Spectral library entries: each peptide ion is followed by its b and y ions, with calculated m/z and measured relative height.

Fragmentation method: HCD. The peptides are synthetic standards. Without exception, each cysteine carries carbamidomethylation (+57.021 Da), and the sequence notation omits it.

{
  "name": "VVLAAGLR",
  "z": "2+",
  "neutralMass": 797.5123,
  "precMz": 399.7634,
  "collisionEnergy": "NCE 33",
  "peaks": [[175.119, 19, "y1"], [199.144, 27, "b2"], [288.203, 2, "y2"], [312.228, 2, "b3"], [345.224, 5, "y3"], [416.262, 21, "y4"], [487.299, 42, "y5"], [600.383, 100, "y6"], [699.451, 11, "y7"]]
}

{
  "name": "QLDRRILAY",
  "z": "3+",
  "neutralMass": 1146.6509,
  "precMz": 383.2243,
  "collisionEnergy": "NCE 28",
  "peaks": [[182.081, 100, "y1"], [253.118, 18, "y2"], [335.193, 5, "b5^2"], [391.735, 12, "b6^2"], [396.248, 34, "y6^2"], [448.277, 48, "b7^2"], [453.761, 20, "y7^2"], [483.796, 88, "b8^2"], [510.303, 41, "y8^2"], [669.379, 5, "b5"]]
}

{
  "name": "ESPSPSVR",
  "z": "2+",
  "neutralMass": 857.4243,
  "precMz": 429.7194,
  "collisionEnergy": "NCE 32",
  "peaks": [[175.119, 8, "y1"], [217.082, 4, "b2"], [229.640, 21, "y4^2"], [273.156, 3, "y5^2"], [274.187, 2, "y2"], [321.682, 34, "y6^2"], [361.219, 9, "y3"], [365.198, 2, "y7^2"], [458.272, 100, "y4"], [545.304, 37, "y5"], [642.357, 42, "y6"]]
}

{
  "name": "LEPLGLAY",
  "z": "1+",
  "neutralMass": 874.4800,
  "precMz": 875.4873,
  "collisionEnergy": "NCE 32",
  "peaks": [[182.081, 5, "y1"], [243.134, 24, "b2"], [253.118, 17, "y2"], [340.187, 18, "b3"], [423.224, 6, "y4"], [453.271, 7, "b4"], [510.292, 29, "b5"], [536.308, 6, "y5"], [623.376, 25, "b6"], [633.361, 100, "y6"], [694.413, 16, "b7"]]
}